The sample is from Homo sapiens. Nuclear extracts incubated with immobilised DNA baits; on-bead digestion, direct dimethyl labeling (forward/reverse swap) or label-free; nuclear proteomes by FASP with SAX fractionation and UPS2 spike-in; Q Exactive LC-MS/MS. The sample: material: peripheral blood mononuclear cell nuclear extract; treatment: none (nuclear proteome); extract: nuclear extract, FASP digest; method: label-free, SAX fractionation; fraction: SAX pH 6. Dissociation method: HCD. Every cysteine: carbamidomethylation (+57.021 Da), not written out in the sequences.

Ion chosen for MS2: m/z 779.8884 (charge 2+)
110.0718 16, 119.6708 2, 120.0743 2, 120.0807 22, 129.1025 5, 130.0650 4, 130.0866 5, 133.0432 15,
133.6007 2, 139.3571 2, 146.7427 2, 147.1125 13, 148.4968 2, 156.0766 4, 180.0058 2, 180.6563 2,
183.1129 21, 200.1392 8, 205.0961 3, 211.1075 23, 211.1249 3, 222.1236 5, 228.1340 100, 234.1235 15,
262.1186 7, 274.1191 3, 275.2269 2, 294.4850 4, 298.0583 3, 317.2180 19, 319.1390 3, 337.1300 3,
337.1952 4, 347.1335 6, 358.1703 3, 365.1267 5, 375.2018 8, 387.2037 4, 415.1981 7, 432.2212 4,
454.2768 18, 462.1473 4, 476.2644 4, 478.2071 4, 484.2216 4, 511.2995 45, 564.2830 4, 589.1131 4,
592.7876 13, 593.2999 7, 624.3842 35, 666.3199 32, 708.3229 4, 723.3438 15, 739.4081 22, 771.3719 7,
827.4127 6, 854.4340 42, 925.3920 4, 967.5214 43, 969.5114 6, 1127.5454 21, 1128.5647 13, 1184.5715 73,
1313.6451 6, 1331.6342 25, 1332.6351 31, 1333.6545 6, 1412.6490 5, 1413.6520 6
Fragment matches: 147.1125: y1 +K, 317.2180: y3 +GI, 454.2768: y4 +H, 511.2995: y5 +G, 624.3842: y6 +I, 739.4081: y7 +D, 854.4340: y8 +D, 967.5214: y9 +L, 1127.5454: y10 +C, 564.2830: y10++, 1184.5715: y11 +G, 592.7876: y11++, 1331.6342: y12 +F, 666.3199: y12++, 723.3438: y13++ +N, 228.1340: b2 +LN, 375.2018: b3 +F, 432.2212: b4 +G, 1412.6490: b13, 129.1025: y1-H2O, 130.0866: y1-NH3, 1313.6451: y12-H2O, 211.1075: b2-NH3, 358.1703: b3-NH3, 415.1981: b4-NH3, 200.1392: a2, 771.3719: prec-NH3++, 205.0961: int FG, 234.1235: int NF-CO, 262.1186: int NF, 274.1191: int CL, 319.1390: int NFG, 365.1267: int FGC, 478.2071: int FGCL, 110.0718: imm(H), 120.0807: imm(F), 133.0432: imm(C(cam)), 1332.6351: y12 isotope, 1413.6520: b13 isotope
Candidates:
1. LNFGCLDDIGHGIK: firm
Modified residues: only the fixed ones
Calculated monoisotopic mass: 1557.7610 Da
Protein: ABI gene family member 3 (ABI3, Q9P2A4)
Residues the ladder does not order: G12-I13